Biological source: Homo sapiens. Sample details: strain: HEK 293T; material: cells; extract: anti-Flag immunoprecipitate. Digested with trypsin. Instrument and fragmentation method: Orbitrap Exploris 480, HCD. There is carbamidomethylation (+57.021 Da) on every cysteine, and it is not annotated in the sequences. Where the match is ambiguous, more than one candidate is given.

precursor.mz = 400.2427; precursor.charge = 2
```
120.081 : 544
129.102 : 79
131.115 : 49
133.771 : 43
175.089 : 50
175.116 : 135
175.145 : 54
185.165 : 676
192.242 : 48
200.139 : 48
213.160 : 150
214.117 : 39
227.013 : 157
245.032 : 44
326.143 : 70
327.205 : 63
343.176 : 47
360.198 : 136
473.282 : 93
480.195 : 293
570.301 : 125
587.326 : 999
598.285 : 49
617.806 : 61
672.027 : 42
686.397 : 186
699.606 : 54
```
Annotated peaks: {"y1": 175.116, "y3": 360.198, "y4": 473.282, "y5": 587.326, "y6": 686.397, "b2": 213.160, "b3": 327.205, "y3-NH3": 343.176, "y5-NH3": 570.301, "a2": 185.165, "int. VN": 214.117}
What it could be:
* IVNLQGR, 99%
Elemental formula: C34H62N12O10
Intensity explained: 61%
Backbone bonds with an ion: 5 of 6
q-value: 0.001
Neutral mass: 798.471 Da
Order not shown by the fragments: Q5-G6